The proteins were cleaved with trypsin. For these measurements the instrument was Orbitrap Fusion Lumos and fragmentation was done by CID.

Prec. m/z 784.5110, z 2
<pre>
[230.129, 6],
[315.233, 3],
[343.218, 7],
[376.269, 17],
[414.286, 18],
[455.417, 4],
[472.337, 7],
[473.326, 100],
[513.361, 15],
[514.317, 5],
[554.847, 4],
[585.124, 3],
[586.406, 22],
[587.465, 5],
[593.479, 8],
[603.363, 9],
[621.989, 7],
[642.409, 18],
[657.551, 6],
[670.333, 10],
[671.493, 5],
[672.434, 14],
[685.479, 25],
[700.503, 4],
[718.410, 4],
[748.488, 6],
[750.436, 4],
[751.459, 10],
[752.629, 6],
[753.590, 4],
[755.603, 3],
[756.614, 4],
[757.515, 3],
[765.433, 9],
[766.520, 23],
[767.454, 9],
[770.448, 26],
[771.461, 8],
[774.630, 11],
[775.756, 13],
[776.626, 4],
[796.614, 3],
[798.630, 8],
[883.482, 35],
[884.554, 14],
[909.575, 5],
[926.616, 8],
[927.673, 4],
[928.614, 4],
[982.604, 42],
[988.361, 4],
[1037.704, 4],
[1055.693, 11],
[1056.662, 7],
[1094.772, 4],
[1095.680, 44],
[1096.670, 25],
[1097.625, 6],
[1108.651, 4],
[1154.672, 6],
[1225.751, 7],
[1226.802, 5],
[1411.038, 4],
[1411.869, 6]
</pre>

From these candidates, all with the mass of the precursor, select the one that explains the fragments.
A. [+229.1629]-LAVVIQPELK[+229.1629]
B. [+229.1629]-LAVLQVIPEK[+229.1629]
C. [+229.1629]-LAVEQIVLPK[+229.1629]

C ([+229.1629]-LAVEQIVLPK[+229.1629]).

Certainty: 0.99
Fragment matches: 376.269 -> y1 | 414.286 -> b2 | 473.326 -> y2 | 513.361 -> b3 | 586.406 -> y3 | 642.409 -> b4 | 685.479 -> y4 | 770.448 -> b5 | 771.461 -> b5 iso1 | 909.575 -> y6-NH3 | 926.616 -> y6 | 982.604 -> b7 | 1055.693 -> y7 | 1095.680 -> b8 | 1096.670 -> b8 iso1 | 1225.751 -> y9